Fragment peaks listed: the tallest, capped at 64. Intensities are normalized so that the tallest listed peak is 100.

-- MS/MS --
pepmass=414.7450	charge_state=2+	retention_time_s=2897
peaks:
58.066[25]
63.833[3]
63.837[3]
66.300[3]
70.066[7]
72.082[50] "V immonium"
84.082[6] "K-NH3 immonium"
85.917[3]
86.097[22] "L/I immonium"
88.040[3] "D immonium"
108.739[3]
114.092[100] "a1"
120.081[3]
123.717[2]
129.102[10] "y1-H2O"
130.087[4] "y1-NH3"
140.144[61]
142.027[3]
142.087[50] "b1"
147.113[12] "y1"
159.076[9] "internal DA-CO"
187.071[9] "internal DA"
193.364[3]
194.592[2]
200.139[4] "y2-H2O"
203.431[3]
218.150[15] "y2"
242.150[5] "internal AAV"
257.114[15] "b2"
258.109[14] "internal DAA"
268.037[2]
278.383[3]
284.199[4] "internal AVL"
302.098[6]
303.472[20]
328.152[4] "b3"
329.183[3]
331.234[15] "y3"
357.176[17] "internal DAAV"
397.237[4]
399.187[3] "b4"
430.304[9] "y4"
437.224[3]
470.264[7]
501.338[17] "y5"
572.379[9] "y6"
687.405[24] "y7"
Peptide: (ac)-VDAAVLAK
Estimated probability: 99%
Modifications: acetylation on the N-terminus | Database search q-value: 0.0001

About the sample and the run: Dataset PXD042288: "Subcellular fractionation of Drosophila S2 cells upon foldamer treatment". Material from Drosophila melanogaster was analysed. Experimental condition: material: cultured cells; medium: Schneider's Drosophila medium; time: 48 h. The protease used was trypsin. Mass spectrometer Q Exactive HF, fragmentation HCD.